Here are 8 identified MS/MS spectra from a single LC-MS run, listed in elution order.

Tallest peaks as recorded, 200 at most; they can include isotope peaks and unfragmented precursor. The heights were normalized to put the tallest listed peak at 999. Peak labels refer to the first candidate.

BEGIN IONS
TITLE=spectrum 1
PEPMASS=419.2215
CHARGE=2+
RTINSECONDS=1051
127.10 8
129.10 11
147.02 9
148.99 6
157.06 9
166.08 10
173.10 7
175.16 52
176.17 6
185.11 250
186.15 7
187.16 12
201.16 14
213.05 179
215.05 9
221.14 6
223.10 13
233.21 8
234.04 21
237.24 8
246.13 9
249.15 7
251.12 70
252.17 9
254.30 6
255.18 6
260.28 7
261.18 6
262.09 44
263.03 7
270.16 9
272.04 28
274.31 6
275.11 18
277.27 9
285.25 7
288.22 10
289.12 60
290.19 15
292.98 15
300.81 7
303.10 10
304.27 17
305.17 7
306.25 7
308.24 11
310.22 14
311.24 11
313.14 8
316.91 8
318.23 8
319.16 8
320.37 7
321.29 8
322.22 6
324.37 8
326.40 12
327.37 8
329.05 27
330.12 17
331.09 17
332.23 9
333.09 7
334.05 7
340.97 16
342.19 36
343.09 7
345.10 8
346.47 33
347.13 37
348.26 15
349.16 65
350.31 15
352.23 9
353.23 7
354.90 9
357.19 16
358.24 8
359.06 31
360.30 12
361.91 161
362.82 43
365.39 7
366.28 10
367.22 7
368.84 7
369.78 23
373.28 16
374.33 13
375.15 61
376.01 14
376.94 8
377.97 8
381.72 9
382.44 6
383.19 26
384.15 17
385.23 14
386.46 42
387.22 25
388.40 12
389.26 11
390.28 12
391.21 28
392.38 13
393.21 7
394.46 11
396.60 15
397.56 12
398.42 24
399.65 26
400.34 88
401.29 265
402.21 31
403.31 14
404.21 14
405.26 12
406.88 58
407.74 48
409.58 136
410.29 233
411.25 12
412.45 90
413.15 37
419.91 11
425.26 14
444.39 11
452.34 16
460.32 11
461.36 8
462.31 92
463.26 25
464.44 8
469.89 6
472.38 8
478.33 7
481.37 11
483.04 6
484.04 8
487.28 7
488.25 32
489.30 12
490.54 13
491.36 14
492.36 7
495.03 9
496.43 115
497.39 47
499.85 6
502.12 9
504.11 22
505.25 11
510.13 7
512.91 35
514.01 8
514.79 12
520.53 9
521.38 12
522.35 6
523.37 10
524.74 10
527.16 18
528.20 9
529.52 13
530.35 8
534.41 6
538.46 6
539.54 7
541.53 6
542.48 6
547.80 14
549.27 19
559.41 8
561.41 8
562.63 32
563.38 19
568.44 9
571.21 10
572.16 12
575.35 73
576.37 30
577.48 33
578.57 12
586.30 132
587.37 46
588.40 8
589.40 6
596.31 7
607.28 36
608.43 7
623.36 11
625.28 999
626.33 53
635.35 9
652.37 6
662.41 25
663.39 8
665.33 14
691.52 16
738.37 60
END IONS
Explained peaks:
185.11 a2
213.05 b2
262.09 y2
342.19 b3
410.29 precursor-H2O^2
413.15 b4
496.43 y4
497.39 y4 13C
607.28 y5-H2O
608.43 y5-H2O 13C
625.28 y5
626.33 y5 13C
738.37 y6
First choice: VIEAYDK, very strong
Backbone bonds with an ion: 5 of 6
Measured neutral mass: 836.428 Da

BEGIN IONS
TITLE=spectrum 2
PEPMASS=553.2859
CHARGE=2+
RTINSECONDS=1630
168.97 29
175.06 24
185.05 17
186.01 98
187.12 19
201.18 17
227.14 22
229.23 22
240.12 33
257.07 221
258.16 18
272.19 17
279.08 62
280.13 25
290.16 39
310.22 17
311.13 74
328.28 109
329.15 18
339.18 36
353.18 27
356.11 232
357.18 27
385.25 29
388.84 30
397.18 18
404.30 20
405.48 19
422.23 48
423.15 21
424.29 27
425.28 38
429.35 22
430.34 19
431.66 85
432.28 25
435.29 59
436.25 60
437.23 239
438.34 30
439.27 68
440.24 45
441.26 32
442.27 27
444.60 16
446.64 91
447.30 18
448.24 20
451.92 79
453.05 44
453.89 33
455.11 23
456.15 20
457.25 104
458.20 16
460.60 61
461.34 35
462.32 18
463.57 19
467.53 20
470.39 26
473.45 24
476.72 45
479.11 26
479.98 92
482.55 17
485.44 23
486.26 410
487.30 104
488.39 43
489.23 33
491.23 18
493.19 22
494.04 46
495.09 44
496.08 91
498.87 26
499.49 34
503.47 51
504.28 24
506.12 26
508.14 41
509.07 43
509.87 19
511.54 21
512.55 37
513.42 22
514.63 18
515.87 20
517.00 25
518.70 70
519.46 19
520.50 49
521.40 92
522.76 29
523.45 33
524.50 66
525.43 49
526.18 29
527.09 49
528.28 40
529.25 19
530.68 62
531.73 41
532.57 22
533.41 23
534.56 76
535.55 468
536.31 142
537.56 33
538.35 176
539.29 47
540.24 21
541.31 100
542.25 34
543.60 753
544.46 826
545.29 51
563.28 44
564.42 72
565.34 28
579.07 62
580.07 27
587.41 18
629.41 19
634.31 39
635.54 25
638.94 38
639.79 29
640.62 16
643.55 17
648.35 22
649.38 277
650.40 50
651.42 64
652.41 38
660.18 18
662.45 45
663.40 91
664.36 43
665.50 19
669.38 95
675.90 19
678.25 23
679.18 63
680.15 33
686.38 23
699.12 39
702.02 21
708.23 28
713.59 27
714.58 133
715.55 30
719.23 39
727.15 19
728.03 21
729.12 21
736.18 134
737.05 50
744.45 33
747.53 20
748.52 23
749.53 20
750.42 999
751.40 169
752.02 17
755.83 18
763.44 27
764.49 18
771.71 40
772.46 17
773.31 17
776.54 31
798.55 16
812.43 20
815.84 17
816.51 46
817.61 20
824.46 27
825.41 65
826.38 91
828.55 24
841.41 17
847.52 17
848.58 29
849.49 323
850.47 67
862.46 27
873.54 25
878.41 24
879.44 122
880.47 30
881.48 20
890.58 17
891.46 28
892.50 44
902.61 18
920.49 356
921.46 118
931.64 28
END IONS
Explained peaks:
175.06 y1
186.01 b2
240.12 b3-NH3
257.07 b3
290.16 y2
328.28 a4
339.18 b4-NH3
356.11 b4
357.18 b4 13C
437.23 y3
438.34 y3 13C
439.27 b5-H2O
457.25 b5
458.20 b5 13C
538.35 b6-H2O
544.46 precursor-H2O^2
649.38 y5
650.40 y5 13C
651.42 b7-H2O
669.38 b7
750.42 y6
751.40 y6 13C
816.51 b8
817.61 b8 13C
849.49 y7
850.47 y7 13C
920.49 y8
921.46 y8 13C
First choice: GQAVTVLM[+15.9949]DR, very strong
Backbone bonds with an ion: 7 of 9
Measured neutral mass: 1104.557 Da

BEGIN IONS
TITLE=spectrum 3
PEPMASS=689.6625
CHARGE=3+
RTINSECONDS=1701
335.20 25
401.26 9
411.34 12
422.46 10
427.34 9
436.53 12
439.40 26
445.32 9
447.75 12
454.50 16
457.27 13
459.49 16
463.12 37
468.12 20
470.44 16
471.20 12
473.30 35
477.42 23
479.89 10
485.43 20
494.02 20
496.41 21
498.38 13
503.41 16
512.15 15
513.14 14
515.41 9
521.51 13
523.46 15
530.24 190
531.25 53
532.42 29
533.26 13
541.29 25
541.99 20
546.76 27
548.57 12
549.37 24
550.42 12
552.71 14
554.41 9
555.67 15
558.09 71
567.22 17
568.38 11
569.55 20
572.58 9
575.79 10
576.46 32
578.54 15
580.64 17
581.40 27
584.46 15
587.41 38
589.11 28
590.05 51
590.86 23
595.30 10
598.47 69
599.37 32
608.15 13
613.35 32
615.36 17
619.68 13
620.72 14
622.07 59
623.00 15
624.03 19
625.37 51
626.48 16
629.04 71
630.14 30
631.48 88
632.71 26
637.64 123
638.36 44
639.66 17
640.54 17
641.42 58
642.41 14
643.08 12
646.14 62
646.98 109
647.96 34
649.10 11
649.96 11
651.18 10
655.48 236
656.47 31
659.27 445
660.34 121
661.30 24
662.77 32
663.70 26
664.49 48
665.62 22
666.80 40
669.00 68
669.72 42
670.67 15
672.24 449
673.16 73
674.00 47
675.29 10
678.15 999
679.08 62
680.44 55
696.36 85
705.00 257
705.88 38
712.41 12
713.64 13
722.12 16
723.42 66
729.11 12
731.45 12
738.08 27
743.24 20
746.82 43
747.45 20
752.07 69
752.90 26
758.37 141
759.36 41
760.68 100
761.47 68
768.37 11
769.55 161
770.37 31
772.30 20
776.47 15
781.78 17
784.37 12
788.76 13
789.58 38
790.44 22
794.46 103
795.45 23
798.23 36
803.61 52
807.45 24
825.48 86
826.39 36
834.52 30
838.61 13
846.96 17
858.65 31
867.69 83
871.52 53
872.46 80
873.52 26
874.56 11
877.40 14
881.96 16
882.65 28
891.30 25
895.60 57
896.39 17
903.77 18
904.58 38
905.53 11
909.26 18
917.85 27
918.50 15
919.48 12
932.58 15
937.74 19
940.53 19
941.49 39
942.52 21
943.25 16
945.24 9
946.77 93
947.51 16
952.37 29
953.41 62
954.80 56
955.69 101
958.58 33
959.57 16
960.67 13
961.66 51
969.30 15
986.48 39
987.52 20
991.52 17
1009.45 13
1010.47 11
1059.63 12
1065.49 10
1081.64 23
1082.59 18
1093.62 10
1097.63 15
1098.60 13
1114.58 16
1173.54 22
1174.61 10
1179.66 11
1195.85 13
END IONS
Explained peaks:
473.30 y4
530.24 y5
531.25 y5 13C
625.37 b6
626.48 b6 13C
655.48 b12^2
659.27 y6
660.34 y6 13C
678.15 y12^2
705.00 b13^2
758.37 y7
759.36 y7 13C
760.68 b14-H2O^2 or b14-NH3^2
769.55 b14^2
807.45 b8-H2O
825.48 b8
826.39 b8 13C
872.46 y8
873.52 y8 13C
953.41 b9
986.48 y9
987.52 y9 13C
First choice: GTTDLHSIQQNNVEGPNDK, very strong
Backbone bonds with an ion: 10 of 18
Measured neutral mass: 2065.966 Da

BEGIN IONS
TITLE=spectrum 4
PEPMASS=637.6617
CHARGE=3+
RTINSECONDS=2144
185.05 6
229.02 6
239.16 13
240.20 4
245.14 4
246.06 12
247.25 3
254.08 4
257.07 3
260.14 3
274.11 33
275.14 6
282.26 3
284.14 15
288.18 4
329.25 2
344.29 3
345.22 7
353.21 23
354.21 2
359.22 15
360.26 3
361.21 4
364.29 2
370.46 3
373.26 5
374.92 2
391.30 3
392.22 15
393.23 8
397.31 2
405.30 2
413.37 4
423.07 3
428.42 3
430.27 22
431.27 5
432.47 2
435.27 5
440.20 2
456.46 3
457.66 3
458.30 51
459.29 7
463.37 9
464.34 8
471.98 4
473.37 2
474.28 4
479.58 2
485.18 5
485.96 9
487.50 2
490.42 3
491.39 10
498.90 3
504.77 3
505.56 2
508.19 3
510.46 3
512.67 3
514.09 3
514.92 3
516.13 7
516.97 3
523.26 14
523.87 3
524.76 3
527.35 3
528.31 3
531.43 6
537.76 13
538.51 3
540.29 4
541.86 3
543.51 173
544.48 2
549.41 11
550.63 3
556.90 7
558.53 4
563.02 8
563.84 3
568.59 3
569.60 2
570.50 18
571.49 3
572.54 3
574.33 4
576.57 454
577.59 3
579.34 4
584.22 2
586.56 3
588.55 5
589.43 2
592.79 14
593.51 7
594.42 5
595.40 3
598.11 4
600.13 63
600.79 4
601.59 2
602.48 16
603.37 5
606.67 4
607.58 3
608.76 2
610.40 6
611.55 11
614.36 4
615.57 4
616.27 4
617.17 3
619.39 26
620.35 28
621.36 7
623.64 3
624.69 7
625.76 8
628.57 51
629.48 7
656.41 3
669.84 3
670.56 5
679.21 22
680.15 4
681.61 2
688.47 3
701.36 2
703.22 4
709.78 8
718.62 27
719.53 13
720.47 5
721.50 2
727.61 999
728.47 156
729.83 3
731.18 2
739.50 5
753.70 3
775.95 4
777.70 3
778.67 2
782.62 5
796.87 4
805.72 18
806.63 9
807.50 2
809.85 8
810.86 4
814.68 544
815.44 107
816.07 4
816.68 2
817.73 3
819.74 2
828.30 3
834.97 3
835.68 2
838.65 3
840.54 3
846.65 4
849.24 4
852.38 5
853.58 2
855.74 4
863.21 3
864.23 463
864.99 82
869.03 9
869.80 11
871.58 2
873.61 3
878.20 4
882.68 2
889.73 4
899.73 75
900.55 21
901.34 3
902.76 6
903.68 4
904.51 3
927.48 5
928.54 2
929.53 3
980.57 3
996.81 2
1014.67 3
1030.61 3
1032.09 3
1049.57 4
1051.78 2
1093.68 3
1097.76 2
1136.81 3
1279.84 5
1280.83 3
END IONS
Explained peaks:
430.27 a4
458.30 b4
459.29 b4 13C
543.51 y15^3
576.57 y16^3
600.13 y17^3
619.39 y12-H2O^2
679.21 y13^2
718.62 y14-H2O^2
727.61 b7 or y14^2
814.68 y15^2 or b8
864.23 y16^2
899.73 y17^2
First choice: IAVC[+71.0371]PTASGLSTHQIADR, very strong
Backbone bonds with an ion: 5 of 17
Measured neutral mass: 1909.963 Da

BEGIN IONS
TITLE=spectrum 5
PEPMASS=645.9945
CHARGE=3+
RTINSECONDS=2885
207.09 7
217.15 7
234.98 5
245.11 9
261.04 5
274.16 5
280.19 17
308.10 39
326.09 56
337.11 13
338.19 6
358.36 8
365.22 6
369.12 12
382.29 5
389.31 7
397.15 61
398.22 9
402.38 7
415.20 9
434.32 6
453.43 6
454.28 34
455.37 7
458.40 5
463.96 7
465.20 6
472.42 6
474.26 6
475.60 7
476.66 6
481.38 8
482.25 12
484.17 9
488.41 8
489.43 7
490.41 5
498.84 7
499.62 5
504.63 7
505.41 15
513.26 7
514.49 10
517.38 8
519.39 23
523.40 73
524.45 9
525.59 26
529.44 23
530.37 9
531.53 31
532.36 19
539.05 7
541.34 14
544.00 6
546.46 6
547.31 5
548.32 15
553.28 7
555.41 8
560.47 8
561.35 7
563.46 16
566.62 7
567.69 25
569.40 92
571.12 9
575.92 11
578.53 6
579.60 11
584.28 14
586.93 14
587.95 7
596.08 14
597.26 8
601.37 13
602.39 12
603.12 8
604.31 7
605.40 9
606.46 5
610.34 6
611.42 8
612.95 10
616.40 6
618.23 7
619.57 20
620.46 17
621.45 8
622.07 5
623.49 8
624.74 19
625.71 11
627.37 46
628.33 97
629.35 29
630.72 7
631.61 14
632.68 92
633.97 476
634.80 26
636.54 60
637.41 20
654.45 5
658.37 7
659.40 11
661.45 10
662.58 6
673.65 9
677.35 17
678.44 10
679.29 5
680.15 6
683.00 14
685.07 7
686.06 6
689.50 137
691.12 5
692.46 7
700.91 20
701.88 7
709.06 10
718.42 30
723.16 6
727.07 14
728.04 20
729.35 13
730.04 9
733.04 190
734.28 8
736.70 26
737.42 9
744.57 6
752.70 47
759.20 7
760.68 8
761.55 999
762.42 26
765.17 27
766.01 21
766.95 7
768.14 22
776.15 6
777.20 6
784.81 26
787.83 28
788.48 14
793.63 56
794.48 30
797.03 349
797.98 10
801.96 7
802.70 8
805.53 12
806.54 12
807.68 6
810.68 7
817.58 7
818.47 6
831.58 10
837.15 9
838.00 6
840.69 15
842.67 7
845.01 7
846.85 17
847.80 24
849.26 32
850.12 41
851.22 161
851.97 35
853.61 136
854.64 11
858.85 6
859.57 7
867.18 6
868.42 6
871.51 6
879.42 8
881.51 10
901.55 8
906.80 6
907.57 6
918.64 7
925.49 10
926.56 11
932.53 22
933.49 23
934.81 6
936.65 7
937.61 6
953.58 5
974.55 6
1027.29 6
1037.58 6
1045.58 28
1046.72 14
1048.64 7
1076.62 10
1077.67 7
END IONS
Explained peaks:
326.09 b3-H2O
397.15 b4-H2O
398.22 b4-H2O 13C
519.39 y8^2
569.40 y15^3
632.68 y10^2
689.50 y11^2
733.04 y12^2
761.55 y13^2
797.03 y14^2
853.61 y15^2
932.53 y7-H2O
933.49 y7-NH3
First choice: ETLAGSLNISM[+15.9949]EELEKR, very strong
Backbone bonds with an ion: 7 of 16
Measured neutral mass: 1934.962 Da

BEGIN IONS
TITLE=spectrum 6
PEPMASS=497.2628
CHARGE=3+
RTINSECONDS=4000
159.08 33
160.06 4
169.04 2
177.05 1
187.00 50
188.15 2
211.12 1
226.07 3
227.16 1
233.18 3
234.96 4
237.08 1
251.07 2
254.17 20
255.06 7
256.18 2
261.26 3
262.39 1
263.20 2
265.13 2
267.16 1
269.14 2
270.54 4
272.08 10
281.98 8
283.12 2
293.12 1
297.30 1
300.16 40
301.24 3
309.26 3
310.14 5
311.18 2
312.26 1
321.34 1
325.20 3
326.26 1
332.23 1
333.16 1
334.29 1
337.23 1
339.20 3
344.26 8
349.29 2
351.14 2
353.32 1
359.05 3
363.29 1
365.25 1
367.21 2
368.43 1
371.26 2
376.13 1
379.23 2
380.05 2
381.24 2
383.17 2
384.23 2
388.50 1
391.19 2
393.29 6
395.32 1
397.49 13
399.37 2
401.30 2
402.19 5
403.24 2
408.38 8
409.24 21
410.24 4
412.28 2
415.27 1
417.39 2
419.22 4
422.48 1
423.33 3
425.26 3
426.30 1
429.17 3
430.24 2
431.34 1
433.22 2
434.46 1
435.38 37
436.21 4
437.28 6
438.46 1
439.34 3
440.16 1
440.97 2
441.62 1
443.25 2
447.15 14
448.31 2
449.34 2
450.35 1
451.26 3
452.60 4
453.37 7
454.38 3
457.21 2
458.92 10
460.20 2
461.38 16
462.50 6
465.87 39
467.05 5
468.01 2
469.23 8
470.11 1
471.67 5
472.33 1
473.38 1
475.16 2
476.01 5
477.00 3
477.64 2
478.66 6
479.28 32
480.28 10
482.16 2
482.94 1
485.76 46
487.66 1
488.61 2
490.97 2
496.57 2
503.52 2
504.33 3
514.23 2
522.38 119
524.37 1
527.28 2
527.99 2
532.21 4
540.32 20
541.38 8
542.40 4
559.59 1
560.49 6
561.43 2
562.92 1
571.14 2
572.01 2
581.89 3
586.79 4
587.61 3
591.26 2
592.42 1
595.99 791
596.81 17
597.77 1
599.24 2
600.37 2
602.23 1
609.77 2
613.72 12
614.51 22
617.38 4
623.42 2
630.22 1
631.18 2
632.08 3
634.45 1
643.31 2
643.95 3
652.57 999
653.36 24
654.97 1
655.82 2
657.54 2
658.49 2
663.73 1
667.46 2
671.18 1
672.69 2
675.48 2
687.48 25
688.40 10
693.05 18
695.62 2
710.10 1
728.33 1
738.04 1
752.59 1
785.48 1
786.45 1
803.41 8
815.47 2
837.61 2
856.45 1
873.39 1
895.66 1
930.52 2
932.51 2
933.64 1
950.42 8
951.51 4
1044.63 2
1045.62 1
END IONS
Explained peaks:
159.08 a2
187.00 b2
300.16 b3
409.24 y3
410.24 y3 13C
435.38 y10^3
465.87 y7^2
522.38 y8^2
540.32 y4
541.38 y4 13C
595.99 y9^2
652.57 y10^2
687.48 y5
688.40 y5 13C
First choice: DAIFIDKFMVYK, very strong
Backbone bonds with an ion: 7 of 11
Measured neutral mass: 1488.767 Da

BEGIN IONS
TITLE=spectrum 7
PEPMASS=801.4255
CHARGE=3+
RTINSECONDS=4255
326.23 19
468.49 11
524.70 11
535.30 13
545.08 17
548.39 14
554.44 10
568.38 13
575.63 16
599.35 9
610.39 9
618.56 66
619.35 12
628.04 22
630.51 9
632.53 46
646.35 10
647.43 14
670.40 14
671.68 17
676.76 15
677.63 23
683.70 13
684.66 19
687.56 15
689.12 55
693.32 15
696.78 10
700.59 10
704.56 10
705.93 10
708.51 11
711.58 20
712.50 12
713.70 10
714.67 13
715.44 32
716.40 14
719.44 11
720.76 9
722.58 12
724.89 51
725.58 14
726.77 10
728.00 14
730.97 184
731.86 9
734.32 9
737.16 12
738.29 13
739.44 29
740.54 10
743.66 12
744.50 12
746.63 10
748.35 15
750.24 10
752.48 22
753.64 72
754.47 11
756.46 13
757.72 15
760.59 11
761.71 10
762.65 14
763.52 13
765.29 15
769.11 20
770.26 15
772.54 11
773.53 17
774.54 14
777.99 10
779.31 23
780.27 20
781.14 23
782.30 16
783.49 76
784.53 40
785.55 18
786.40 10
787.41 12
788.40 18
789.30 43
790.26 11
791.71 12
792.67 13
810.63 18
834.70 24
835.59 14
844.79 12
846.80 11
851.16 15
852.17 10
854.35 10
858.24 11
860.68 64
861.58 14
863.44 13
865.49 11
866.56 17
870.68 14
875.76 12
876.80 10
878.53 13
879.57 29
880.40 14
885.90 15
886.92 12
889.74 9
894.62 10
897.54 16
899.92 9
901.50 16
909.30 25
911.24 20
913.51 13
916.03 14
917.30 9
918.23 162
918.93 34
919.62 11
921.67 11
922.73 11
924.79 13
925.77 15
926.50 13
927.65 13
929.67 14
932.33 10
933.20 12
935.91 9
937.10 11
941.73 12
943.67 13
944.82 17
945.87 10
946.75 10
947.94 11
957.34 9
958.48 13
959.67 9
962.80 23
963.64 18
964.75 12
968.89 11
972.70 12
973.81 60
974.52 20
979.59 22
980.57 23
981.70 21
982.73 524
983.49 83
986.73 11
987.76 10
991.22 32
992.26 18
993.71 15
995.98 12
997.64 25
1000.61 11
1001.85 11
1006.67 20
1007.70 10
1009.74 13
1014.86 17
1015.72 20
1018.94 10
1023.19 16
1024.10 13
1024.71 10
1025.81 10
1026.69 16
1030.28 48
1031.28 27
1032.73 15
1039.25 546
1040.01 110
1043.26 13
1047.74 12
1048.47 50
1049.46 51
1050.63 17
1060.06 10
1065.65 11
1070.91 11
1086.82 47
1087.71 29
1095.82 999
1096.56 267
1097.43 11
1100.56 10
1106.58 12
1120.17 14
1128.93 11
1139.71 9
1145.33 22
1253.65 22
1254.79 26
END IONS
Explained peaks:
632.53 y10^2
689.12 y11^2
730.97 y18^3
753.64 y12^2
779.31 y6
860.68 y14^2
879.57 b8-H2O
880.40 b8-H2O 13C
918.23 y15^2
982.73 y16^2
1039.25 y17^2
1048.47 y8
1095.82 y18^2
1145.33 y19^2
1253.65 b11
First choice: LVIIEDTLELNTLREDSWSR, very strong
Backbone bonds with an ion: 12 of 19
Measured neutral mass: 2401.255 Da

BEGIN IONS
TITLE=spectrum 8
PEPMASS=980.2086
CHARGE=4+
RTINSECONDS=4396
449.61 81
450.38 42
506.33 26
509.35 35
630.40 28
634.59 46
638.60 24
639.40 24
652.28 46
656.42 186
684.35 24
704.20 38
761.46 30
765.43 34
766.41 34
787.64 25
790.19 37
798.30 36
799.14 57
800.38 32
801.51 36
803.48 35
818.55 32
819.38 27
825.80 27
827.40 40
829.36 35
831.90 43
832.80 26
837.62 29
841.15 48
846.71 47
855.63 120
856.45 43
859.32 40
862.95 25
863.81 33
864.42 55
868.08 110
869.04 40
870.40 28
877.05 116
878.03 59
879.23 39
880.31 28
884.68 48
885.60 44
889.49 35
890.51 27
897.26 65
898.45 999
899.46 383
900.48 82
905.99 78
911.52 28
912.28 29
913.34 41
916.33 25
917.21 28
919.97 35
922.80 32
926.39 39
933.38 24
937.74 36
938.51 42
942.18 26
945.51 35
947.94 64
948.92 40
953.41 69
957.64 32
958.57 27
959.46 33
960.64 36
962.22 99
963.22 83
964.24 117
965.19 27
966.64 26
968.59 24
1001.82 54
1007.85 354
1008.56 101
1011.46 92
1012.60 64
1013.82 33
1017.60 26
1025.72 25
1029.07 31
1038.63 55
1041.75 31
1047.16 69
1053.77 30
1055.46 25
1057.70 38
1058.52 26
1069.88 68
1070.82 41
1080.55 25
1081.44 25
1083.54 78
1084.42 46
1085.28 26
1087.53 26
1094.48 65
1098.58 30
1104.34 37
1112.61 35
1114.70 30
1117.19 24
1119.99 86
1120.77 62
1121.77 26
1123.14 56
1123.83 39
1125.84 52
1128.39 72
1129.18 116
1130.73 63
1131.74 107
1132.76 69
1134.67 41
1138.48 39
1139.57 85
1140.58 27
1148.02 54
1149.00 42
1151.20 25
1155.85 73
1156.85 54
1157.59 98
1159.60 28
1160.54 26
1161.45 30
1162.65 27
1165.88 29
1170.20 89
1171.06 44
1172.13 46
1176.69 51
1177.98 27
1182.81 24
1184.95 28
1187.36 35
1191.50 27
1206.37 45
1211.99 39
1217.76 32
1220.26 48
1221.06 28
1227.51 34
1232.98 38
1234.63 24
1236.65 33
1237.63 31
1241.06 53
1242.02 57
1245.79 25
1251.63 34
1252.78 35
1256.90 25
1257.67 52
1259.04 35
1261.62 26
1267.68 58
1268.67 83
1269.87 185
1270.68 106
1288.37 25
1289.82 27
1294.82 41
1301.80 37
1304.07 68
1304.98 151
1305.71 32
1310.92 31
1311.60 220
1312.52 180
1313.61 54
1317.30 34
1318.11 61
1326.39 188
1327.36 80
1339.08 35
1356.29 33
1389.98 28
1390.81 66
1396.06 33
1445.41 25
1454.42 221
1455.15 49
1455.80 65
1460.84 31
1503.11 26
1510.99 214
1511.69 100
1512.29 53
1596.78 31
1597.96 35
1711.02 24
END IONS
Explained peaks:
449.61 y7^2
509.35 y4
656.42 b12^2 or a6
684.35 b6
877.05 b16^2
898.45 y7
899.46 y7 13C
1011.46 y8 or b9
1139.57 y9
1140.58 y9 13C
1267.68 y10
1269.87 b24^2
1311.60 b12
1312.52 b12 13C
1326.39 b25^2
1454.42 y26^2 or b27^2
1510.99 b28^2
1511.69 y27^2
First choice: FQVHTAPDDNGEPGTWGPWYGPAGIQQIPYEFTNK, strong
Backbone bonds with an ion: 9 of 34
Measured neutral mass: 3916.805 Da

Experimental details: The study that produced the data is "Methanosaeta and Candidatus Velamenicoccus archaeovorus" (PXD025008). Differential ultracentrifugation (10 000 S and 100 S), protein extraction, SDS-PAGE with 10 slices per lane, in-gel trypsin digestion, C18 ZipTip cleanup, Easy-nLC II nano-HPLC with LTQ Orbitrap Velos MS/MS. Sample conditions: run type: fraction series; organism: Methanosaeta and Candidatus Velamenicoccus archaeovorus (enrichment culture); material: cells; medium: methanogenic medium with limonene as carbon source; extract: 10 000 S pellet (10kS cells); fraction: gel slice 02. Digestion enzyme: trypsin. The mass spectrometer used was LTQ Orbitrap Velos, with CID as the fragmentation method. MS2 resolution: low (0.5 m/z tolerance).